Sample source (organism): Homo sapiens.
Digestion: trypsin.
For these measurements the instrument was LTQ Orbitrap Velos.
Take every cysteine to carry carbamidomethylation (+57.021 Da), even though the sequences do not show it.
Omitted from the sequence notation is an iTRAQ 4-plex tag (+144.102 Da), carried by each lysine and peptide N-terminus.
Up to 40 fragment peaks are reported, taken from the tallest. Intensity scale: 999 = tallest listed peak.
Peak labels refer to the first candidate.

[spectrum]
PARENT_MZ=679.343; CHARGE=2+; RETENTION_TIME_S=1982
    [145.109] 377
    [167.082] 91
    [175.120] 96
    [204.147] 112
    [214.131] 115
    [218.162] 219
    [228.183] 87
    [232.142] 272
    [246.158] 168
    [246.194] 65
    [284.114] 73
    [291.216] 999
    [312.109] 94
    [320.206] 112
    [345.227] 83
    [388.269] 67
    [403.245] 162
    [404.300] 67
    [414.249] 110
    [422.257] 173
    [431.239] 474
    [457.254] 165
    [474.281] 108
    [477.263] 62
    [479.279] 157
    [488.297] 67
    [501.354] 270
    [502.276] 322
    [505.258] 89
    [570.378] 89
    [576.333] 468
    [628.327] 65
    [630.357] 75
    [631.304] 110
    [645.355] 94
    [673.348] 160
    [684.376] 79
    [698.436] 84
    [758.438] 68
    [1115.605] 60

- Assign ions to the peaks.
    291.22 y1 +K
  404.30 y2 +I
  501.35 y3 +P
  232.14 b1 +S
  345.23 b2 +I
  505.26 b3 +C
  570.38 y4-H3PO4
  204.15 a1
  477.26 a3
  630.36 precursor-H3PO4^2+
  145.11 intact tag

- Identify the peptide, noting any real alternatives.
  SICANS(+79.97)PIK
Match probability: 99%
Other possibilities: none found

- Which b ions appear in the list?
  b1, b2 and b3.

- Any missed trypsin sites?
  No site was missed.